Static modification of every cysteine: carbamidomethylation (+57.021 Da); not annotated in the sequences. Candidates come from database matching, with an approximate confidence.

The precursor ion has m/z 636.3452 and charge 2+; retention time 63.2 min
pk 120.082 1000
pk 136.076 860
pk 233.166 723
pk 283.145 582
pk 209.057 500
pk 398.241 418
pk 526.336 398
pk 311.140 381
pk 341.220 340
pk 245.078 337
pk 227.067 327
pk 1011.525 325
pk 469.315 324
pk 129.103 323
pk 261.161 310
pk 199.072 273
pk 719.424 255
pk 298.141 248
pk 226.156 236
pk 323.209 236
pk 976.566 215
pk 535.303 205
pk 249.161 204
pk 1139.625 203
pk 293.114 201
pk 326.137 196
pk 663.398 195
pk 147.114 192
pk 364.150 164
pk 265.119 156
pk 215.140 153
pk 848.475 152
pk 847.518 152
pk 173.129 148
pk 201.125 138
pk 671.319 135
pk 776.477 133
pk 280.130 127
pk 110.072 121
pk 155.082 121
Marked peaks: [(147.114, "y1"), (341.220, "y3"), (398.241, "y4"), (535.303, "y5"), (719.424, "y7"), (848.475, "y8"), (1011.525, "y9"), (261.161, "b2"), (129.103, "y1-H2O"), (226.156, "y2-H2O"), (323.209, "y3-H2O"), (233.166, "a2"), (155.082, "GP internal"), (265.119, "YE-CO internal"), (293.114, "YE internal"), (364.150, "YEA internal"), (110.072, "imm. H"), (120.082, "imm. F"), (136.076, "imm. Y")]
Top candidate: FLYEALHGPPK (confidence 99%)
PTMs: none
Calculated mass: 1270.6710 Da
Observed mass: 1270.676 Da
Stretches of unproven order: F1-L2, A5-L6

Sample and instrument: The sample was taken from Homo sapiens. MS/MS fragmentation: HCD.